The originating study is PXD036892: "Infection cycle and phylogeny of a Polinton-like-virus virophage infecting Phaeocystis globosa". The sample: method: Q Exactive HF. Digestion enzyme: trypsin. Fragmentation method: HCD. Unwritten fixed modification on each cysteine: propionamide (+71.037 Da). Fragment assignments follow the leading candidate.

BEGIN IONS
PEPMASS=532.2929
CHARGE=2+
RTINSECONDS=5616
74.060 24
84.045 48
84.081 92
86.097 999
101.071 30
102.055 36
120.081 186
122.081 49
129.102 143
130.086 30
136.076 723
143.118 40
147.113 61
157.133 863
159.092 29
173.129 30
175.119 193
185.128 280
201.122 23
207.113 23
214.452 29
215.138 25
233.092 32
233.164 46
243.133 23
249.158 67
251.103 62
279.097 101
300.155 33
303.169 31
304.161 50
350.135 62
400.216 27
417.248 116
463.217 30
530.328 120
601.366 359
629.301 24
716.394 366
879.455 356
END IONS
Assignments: y1 +R (175.119); y2 +E (304.161); y3 +L (417.248); y4 +L (530.328); y5 +A (601.366); y6 +D (716.394); y7 +Y (879.455); b2 +AL (185.128); b4 +YD (463.217); y3-NH3 (400.216); a2 (157.133); int(LE-CO) (215.138); int(LE) (243.133); int(YD-CO) (251.103); int(YD) (279.097); int(DAL) (300.155); int(YDA) (350.135); immonium E-H2O (84.045); immonium L/I (86.097); immonium E (102.055); immonium Y (136.076)
Proposed sequence: ALYDALLER
Confidence: near certain
Modifications: none
Elemental formula: C48H78N12O15
Monoisotopic mass: 1062.5710 Da
Mass error: +0.3 ppm
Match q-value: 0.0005
Stretches of unproven order: A1-L2